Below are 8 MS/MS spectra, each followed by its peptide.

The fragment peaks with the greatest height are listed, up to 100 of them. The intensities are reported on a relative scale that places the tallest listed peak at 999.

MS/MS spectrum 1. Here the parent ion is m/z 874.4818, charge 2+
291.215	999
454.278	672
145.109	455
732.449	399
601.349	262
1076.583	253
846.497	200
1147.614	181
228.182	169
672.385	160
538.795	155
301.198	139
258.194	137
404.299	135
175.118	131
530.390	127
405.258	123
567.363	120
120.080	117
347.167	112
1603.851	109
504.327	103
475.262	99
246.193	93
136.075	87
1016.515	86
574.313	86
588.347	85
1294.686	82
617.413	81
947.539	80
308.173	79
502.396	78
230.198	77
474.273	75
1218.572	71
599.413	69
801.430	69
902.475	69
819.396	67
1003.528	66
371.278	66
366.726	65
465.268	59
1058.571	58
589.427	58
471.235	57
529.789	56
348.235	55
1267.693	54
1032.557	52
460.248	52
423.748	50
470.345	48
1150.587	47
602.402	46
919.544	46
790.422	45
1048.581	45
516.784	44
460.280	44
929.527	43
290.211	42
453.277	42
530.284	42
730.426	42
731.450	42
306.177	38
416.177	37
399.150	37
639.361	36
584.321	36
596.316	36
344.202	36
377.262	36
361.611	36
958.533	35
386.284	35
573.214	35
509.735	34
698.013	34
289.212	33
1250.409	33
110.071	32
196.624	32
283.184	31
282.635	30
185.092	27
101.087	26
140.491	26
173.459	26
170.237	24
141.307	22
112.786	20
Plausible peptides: {"[+144.1021]-LK[+144.1021]SDNTEAFYK[+144.1021]": "99%"}
Marked peaks: y1 +K[+144.1021] = 291.215; y2 +Y = 454.278; y3 +F = 601.349; y4 +A = 672.385; y5 +E = 801.430; y6 +T = 902.475; y7 +N = 1016.515; y9 +SD = 1218.572; b1 +[+144.1021]-L = 258.194; b2 +K[+144.1021] = 530.390; b4 +SD = 732.449; b5 +N = 846.497; b5^2 = 423.748; b6 +T = 947.539; b6^2 = 474.273; b7 +E = 1076.583; b7^2 = 538.795; b8 +A = 1147.614; b8^2 = 574.313; b9 +F = 1294.686; y3-NH3 = 584.321; b3-H2O = 599.413; b6-H2O = 929.527; b6-H2O^2 = 465.268; b7-H2O = 1058.571; b7-H2O^2 = 529.789; b7-NH3^2 = 530.284; a1 = 230.198; a2 = 502.396; a3 = 589.427; a6 = 919.544; a7 = 1048.581; int. NTEA = 416.177; int. K[+144.1021]SD = 475.262; immonium F = 120.080; immonium Y = 136.075; whole tag = 145.109

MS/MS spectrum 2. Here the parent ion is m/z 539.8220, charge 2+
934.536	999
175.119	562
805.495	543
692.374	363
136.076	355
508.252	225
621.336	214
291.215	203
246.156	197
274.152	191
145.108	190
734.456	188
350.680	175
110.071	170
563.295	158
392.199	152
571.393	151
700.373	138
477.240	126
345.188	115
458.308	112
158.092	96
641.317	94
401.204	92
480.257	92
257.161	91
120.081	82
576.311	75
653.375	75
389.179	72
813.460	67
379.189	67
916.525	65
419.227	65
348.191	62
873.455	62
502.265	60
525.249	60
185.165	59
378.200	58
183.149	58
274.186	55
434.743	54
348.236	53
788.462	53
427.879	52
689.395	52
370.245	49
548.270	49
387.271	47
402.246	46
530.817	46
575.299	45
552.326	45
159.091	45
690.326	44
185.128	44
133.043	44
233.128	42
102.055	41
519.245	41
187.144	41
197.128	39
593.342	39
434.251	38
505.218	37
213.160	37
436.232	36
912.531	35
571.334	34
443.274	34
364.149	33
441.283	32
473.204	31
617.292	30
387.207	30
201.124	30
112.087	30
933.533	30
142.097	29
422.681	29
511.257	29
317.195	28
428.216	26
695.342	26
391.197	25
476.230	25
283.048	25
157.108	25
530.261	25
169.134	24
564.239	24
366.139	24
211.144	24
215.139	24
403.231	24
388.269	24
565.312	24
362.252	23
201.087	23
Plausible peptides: {"[+144.1021]-EAYLALVR": "99%"}
Marked peaks: y1 +R = 175.119; y2 +V = 274.186; y3 +L = 387.271; y4 +A = 458.308; y5 +L = 571.393; y6 +Y = 734.456; y7 +A = 805.495; b1 +[+144.1021]-E = 274.152; b2 +A = 345.188; b3 +Y = 508.252; b4 +L = 621.336; b5 +A = 692.374; y1-H2O = 157.108; y1-NH3 = 158.092; y2-NH3 = 257.161; y3-NH3 = 370.245; y4-NH3 = 441.283; y7-NH3 = 788.462; a1 = 246.156; a2 = 317.195; a3 = 480.257; a4 = 593.342; parent-H2O^2 = 530.817; int. LA = 185.128; int. LV-CO = 185.165; int. LV = 213.160; int. AYL = 348.191; int. AYLA = 419.227; immonium E = 102.055; immonium R-NH3 = 112.087; immonium Y = 136.076; whole tag = 145.108

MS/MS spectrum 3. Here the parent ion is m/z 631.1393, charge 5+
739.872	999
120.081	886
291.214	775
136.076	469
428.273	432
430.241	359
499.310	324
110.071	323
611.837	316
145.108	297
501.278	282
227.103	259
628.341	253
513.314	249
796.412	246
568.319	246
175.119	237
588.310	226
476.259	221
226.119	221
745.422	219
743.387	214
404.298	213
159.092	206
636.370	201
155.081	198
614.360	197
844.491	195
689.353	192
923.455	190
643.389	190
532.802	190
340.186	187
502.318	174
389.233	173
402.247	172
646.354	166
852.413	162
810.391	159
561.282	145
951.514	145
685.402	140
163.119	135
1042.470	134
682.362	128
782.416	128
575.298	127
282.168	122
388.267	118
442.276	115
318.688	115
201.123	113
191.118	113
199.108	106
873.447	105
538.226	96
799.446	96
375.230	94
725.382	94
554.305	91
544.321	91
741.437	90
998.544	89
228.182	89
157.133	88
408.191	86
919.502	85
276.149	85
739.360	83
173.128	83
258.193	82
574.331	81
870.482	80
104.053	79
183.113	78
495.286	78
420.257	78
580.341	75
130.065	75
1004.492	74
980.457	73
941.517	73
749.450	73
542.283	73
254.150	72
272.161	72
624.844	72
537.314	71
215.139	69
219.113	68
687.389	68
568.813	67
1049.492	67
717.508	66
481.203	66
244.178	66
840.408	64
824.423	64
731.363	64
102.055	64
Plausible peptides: {"[+144.1021]-VADALANAAGHLDDLPGALSALSDLHAHK[+144.1021]": "99%"}
Marked peaks: y1 +K[+144.1021] = 291.214; y2 +H = 428.273; y3 +A = 499.310; y4 +H = 636.370; y4^2 = 318.688; y5 +L = 749.450; y5^2 = 375.230; y7 +SD = 951.514; y7^2 = 476.259; y8^2 +L = 532.802; y9^2 +A = 568.319; y10^2 +S = 611.837; b1 +[+144.1021]-V = 244.178; b3 +AD = 430.241; b4 +A = 501.278; b5 +L = 614.360; b6 +A = 685.402; b7 +N = 799.446; b8 +A = 870.482; b9 +A = 941.517; b10 +G = 998.544; b12^2 +HL = 624.844; b13^2 +D = 682.362; b14^2 +D = 739.872; b15^2 +L = 796.412; b17^2 +PG = 873.447; b7-NH3 = 782.416; b14-NH3^2 = 731.363; a3 = 402.247; int. PG = 155.081; int. LS-CO = 173.128; int. LS-H2O = 183.113; int. LS = 201.123; int. PGA = 226.119; int. ALS-H2O = 254.150; int. ALS = 272.161; int. HLDD = 481.203; immonium H = 110.071; whole tag = 145.108

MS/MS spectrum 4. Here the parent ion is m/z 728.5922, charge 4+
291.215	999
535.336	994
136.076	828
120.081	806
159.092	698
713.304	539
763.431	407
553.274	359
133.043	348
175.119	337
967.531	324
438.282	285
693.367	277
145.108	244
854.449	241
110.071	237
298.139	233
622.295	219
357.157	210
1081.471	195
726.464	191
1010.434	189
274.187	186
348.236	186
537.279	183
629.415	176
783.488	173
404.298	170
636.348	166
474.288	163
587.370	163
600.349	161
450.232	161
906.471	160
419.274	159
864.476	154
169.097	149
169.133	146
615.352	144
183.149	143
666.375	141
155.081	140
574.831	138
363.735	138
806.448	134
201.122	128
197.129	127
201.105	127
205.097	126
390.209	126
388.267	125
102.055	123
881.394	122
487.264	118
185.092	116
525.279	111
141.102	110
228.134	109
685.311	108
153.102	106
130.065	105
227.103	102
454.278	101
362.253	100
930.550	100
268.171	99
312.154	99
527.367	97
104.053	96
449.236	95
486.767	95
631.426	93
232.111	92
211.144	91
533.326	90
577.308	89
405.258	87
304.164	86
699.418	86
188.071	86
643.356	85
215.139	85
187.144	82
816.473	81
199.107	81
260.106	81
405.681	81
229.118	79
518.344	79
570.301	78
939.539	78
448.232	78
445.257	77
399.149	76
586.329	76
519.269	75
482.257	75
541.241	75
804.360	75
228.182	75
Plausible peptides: {"[+144.1021]-STGYC[+57.0215]PAEAMC[+57.0215]VLNWYTPMPFK[+144.1021]": "99%"}
Marked peaks: y1 +K[+144.1021] = 291.215; y2 +F = 438.282; y3 +P = 535.336; y3^2 = 268.171; y4 +M = 666.375; y5 +P = 763.431; y6 +T = 864.476; b3 +[+144.1021]-STG = 390.209; b4 +Y = 553.274; b5 +C[+57.0215] = 713.304; b7 +PA = 881.394; b8 +E = 1010.434; b9 +A = 1081.471; y1-NH3 = 274.187; a4 = 525.279; a5 = 685.311; int. PA-CO = 141.102; int. PA = 169.097; int. TP = 199.107; int. LN = 228.134; int. C[+57.0215]V-CO = 232.111; int. C[+57.0215]V = 260.106; int. PAE = 298.139; immonium E = 102.055; immonium M = 104.053; immonium F = 120.081; immonium C(cam) = 133.043; immonium Y = 136.076; immonium W = 159.092; whole tag = 145.108

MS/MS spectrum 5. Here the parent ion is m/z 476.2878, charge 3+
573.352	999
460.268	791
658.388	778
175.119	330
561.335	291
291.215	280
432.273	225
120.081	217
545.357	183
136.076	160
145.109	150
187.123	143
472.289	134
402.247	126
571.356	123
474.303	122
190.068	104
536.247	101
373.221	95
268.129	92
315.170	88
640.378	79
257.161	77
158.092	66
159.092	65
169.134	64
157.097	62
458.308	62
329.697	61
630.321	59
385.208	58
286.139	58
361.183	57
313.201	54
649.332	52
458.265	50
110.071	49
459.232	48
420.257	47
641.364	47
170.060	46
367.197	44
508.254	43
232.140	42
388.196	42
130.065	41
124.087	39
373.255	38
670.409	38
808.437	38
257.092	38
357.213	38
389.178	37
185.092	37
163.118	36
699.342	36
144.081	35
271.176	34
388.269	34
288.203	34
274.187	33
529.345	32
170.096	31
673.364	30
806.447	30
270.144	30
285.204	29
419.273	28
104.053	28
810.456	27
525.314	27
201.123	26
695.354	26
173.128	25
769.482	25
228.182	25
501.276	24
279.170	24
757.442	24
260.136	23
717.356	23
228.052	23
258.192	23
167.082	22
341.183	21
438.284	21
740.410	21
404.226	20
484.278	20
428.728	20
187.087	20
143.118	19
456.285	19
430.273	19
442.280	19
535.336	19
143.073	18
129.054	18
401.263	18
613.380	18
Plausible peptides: {"[+144.1021]-IDVVVNNAGILR": "90%"}
Marked peaks: y1 +R = 175.119; y2 +L = 288.203; y4 +GI = 458.308; y5 +A = 529.345; b1 +[+144.1021]-I = 258.192; b2 +D = 373.221; b3 +V = 472.289; b4 +V = 571.356; y1-NH3 = 158.092; y2-NH3 = 271.176; y7-NH3 = 740.410; whole tag = 145.109
Another precursor seems to contribute: [+144.1021]-PAFIPVPSTVVR (3+), giving y2 = 274.187; b2 = 313.201; y3 = 373.255; b3 = 460.268; y4 = 474.303; y5 = 561.335; b4 = 573.352; y6 = 658.388; b5 = 670.409

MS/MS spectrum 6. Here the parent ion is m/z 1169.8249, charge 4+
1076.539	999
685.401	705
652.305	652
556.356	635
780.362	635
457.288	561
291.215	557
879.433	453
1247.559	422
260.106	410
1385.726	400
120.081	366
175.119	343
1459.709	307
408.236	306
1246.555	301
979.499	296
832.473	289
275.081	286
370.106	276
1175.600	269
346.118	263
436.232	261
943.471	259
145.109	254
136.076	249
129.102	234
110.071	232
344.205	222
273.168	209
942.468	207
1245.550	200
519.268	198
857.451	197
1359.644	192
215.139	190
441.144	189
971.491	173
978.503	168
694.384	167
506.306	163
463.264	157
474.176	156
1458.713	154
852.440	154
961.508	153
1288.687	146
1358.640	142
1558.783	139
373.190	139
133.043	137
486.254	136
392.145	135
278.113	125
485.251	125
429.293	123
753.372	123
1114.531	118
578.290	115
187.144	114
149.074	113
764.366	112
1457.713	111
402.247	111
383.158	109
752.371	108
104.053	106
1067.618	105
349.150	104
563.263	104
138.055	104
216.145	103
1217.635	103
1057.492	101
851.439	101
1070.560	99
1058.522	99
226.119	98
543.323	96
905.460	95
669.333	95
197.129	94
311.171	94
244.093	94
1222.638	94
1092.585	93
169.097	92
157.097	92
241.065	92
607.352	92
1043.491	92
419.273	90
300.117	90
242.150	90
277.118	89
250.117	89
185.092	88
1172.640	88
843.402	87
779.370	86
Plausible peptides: {"[+144.1021]-QALVEFEDVLGAC[+57.0215]NAVNYAADNQIYIAGHPAFVNYSTSQK[+144.1021]": "99%"}
Marked peaks: y1 +K[+144.1021] = 291.215; y2 +Q = 419.273; y3 +S = 506.306; y4 +T = 607.352; y5 +S = 694.384; y6 +Y = 857.451; y7 +N = 971.491; y7^2 = 486.254; y8 +V = 1070.560; y9 +F = 1217.635; y11 +PA = 1385.726; b1 +[+144.1021]-Q = 273.168; b2 +A = 344.205; b3 +L = 457.288; b4 +V = 556.356; b5 +E = 685.401; b6 +F = 832.473; b7 +E = 961.508; b8 +D = 1076.539; b9 +V = 1175.600; b10 +L = 1288.687; y2-NH3 = 402.247; y12-NH3^2 = 753.372; b8-H2O = 1058.522; b13-H2O = 1558.783; a3 = 429.293; int. LGA = 242.150; int. AC[+57.0215]N = 346.118; int. NYA = 349.150; int. FED = 392.145; immonium H = 110.071; immonium F = 120.081; immonium C(cam) = 133.043; immonium Y = 136.076; whole tag = 145.109

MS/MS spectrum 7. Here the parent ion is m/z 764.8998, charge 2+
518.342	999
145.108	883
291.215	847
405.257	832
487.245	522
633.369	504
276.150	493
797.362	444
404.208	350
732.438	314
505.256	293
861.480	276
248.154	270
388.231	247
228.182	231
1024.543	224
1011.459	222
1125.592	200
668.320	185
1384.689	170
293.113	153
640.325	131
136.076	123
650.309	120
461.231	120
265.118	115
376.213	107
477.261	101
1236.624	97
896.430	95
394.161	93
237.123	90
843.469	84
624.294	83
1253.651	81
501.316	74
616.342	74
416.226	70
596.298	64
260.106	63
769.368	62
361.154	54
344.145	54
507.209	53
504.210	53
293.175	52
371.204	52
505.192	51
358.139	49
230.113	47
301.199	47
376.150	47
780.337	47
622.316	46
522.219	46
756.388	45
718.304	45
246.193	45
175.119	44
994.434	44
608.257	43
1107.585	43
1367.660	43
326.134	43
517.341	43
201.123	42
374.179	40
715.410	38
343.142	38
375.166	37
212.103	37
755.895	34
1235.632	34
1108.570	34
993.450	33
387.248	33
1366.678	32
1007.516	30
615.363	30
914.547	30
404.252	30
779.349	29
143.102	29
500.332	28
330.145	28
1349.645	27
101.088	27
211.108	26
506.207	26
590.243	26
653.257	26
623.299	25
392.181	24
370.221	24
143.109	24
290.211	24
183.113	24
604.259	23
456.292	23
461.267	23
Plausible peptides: {"[+144.1021]-MQTYEVDLNK[+144.1021]": "99%"}
Marked peaks: y1 +K[+144.1021] = 291.215; y2 +N = 405.257; y3 +L = 518.342; y4 +D = 633.369; y5 +V = 732.438; y6 +E = 861.480; y7 +Y = 1024.543; y8 +T = 1125.592; y9 +Q = 1253.651; b1 +[+144.1021]-M = 276.150; b2 +Q = 404.208; b3 +T = 505.256; b4 +Y = 668.320; b5 +E = 797.362; b6 +V = 896.430; b7 +D = 1011.459; y2-H2O = 387.248; y2-NH3 = 388.231; y3-H2O = 500.332; y3-NH3 = 501.316; y4-H2O = 615.363; y4-NH3 = 616.342; y5-NH3 = 715.410; y6-H2O = 843.469; y7-NH3 = 1007.516; y8-H2O = 1107.585; y8-NH3 = 1108.570; y9-H2O = 1235.632; y9-NH3 = 1236.624; b3-H2O = 487.245; b4-H2O = 650.309; b5-H2O = 779.349; b5-NH3 = 780.337; b7-H2O = 993.450; b7-NH3 = 994.434; a1 = 248.154; a2 = 376.213; a3 = 477.261; a4 = 640.325; a5 = 769.368; parent-H2O^2 = 755.895; parent-NH3^2 = 756.388; int. QT-H2O = 212.103; int. QT = 230.113; int. TY-CO = 237.123; int. TY = 265.118; int. YE = 293.113; int. EVD-H2O = 326.134; int. EVD = 344.145; int. TYE-H2O = 376.150; int. YEV = 392.181; int. TYE = 394.161; int. YEVD = 507.209; int. QTYE = 522.219; immonium Y = 136.076; whole tag = 145.108

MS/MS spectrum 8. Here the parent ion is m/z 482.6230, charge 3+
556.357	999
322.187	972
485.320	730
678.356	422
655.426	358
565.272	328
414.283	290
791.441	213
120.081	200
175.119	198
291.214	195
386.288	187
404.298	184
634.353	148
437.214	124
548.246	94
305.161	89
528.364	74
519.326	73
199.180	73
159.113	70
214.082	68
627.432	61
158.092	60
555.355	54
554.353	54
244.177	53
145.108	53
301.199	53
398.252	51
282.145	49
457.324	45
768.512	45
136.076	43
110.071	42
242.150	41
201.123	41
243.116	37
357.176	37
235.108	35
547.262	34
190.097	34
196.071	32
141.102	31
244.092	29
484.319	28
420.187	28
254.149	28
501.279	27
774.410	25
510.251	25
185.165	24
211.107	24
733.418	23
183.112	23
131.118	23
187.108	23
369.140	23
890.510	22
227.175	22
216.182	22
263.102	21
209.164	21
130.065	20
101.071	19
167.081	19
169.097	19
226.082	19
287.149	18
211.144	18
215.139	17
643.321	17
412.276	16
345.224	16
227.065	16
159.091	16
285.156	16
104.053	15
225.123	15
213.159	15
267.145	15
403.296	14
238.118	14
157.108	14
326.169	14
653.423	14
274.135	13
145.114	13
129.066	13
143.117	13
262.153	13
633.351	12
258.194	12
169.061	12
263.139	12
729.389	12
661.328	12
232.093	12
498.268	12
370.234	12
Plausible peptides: {"[+144.1021]-VGLAAVIIQDFR": "99%"}
Marked peaks: y1 +R = 175.119; y2 +F = 322.187; y3 +D = 437.214; y4 +Q = 565.272; y5 +I = 678.356; y6 +I = 791.441; y7 +V = 890.510; b1 +[+144.1021]-V = 244.177; b2 +G = 301.199; b3 +L = 414.283; b4 +A = 485.320; b5 +A = 556.357; b6 +V = 655.426; b7 +I = 768.512; y1-H2O = 157.108; y1-NH3 = 158.092; y2-NH3 = 305.161; y3-NH3 = 420.187; y4-H2O = 547.262; y4-NH3 = 548.246; y4-H2O^2 = 274.135; y5-NH3 = 661.328; y6-NH3 = 774.410; a1 = 216.182; a3 = 386.288; a4 = 457.324; a5 = 528.364; a6 = 627.432; int. VI-CO = 185.165; int. II-CO = 199.180; int. VI = 213.159; int. II = 227.175; int. DF-CO = 235.108; int. IQ = 242.150; int. QD = 244.092; int. DF = 263.102; int. IQD = 357.176; immonium Q = 101.071; immonium F = 120.081; whole tag = 145.108

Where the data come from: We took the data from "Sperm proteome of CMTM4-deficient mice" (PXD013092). Biological source: Mus musculus. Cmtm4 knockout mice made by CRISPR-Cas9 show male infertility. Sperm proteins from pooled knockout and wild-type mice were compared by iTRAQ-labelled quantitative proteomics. Sample conditions: material: sperm; itraq mix: Cmtm4 knockout and wild type. Proteins were proteolysed with trypsin. These spectra were measured on Q Exactive.